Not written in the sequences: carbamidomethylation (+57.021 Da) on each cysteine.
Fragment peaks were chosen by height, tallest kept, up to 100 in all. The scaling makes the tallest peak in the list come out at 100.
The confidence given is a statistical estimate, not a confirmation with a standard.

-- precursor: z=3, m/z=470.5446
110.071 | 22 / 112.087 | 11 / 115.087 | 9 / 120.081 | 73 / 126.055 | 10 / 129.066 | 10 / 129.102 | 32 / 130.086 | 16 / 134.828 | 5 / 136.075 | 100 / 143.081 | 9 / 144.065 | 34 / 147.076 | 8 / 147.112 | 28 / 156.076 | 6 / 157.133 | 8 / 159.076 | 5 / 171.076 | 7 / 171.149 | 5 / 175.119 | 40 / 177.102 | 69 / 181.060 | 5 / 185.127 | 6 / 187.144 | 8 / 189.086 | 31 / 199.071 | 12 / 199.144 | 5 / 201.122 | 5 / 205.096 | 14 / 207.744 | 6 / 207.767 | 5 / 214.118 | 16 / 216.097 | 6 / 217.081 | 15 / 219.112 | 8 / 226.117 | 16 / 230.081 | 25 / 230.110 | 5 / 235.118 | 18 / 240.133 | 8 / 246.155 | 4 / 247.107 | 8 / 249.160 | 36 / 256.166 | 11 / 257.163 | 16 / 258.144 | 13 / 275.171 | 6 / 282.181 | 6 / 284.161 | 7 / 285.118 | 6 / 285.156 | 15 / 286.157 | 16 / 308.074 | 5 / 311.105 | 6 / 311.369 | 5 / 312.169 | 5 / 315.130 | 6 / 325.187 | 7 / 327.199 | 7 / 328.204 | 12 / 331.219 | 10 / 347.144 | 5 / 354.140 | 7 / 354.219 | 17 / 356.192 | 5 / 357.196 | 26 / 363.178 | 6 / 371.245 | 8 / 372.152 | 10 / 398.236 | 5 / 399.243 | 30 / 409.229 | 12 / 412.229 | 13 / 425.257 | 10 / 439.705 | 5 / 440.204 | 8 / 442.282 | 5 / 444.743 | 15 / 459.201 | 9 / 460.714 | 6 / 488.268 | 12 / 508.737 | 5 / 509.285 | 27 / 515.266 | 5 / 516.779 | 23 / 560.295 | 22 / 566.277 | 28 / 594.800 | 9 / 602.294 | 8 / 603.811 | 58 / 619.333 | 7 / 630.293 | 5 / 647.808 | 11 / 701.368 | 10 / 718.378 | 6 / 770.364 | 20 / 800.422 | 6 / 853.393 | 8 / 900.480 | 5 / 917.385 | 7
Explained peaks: 147.112 (y1 +K) | 275.171 (y2 +Q) | 412.229 (y3 +H) | 509.285 (y4 +P) | 770.364 (y6 +CT) | 917.385 (y7 +M(ox)) | 459.201 (y7^2+) | 647.808 (y10^2+ +TLY) | 217.081 (b2 +DT) | 129.102 (y1-H2O) | 130.086 (y1-NH3) | 258.144 (y2-NH3) | 853.393 (y7-CH4SO) | 199.071 (b2-H2O) | 189.086 (a2) | 363.178 (internal-PHQ) | 110.071 (imm H) | 136.075 (imm Y)
Best match: DTLYM(ox)CTPHQK (very high, 99%)
Modifications: oxidation on M5
Mass error: +0.3 ppm
Backbone bonds with an ion: 8 of 10

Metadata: The sample was digested using trypsin. Instrument used: Q Exactive. Fragmentation used: HCD.